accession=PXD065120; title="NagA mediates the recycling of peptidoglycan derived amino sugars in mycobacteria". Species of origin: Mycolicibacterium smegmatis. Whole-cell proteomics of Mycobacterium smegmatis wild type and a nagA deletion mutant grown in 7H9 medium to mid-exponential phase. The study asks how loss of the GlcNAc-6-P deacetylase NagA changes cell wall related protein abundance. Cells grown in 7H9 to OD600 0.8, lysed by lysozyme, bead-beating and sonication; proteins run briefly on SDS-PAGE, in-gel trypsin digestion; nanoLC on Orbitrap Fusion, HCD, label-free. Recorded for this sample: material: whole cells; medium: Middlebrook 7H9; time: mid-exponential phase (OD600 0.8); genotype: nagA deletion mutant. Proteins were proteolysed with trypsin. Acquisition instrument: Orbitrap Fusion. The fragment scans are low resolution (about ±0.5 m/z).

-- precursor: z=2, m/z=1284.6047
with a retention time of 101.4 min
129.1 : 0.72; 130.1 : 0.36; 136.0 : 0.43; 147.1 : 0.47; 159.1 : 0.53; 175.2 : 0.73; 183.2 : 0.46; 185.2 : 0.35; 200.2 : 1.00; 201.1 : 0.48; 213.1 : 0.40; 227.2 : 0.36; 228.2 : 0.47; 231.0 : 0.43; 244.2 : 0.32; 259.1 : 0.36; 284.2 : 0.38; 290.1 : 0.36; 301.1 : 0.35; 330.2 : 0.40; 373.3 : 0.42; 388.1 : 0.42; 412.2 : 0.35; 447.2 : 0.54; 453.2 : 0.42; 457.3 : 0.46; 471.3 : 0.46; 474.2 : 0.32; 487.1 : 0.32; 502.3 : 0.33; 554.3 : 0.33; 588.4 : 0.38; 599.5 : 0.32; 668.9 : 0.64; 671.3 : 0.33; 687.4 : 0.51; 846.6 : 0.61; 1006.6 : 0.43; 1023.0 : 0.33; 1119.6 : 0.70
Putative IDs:
1. EETETDLFGEQAVLC(cam)GGTEELIK: 90%
Modified residues: carbamidomethylation on C15; Formula: C109H174N26O43S; Calculated mass: 2567.1949 Da; Error: -0.0 ppm; Matched intensity: 25%; Protein match: Ketol-acid reductoisomerase (NADP(+)) (ilvC, A0QUX8); Location: 187-209; Species: Mycolicibacterium smegmatis; Stretches of unproven order: T3-V13, G16-E19
Peaks accounted for: 129.1 [y_1-H2O] | 147.1 [y_1] | 231.0 [a_2] | 259.1 [b_2] | 373.3 [y_3] | 502.3 [y_4] | 846.6 [y_8] | 1006.6 [y_9] | 1119.6 [y_10]